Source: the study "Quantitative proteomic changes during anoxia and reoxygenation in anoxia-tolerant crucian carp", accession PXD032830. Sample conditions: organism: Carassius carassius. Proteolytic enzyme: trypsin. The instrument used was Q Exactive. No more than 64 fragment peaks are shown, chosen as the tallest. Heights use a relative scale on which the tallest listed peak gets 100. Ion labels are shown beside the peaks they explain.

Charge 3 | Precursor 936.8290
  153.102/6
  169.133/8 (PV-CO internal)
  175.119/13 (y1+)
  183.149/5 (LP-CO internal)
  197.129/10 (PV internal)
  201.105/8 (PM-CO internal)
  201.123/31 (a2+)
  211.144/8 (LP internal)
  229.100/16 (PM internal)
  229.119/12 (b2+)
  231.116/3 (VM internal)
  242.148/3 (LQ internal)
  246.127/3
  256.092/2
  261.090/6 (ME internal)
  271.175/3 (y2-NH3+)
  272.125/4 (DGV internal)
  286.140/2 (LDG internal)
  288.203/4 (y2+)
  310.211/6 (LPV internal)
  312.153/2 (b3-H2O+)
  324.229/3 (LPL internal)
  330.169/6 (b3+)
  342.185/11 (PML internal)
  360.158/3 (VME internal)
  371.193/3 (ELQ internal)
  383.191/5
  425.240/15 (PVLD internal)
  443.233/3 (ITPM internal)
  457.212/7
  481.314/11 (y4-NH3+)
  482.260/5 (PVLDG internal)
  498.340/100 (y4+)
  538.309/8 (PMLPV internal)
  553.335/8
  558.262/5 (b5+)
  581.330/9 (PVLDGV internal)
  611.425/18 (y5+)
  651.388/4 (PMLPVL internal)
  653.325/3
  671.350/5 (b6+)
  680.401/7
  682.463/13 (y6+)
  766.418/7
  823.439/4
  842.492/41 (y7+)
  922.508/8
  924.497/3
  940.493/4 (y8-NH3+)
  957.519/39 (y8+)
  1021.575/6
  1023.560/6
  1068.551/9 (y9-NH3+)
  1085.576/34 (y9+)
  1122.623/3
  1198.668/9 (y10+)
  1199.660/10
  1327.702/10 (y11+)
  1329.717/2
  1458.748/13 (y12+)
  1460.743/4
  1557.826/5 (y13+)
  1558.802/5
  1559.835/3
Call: DITPMLPVLDGVVMELQDC(+57.02)ALPLLR
Probability: 99%
Other candidates: n/a
Formula: C124H210N30O37S3
Theoretical neutral mass: 2807.4635 Da
Error: +0.6 ppm
Cleavages seen: 16 of 24
Neutral mass: 2807.465 Da
Termini: one end was not made by the enzyme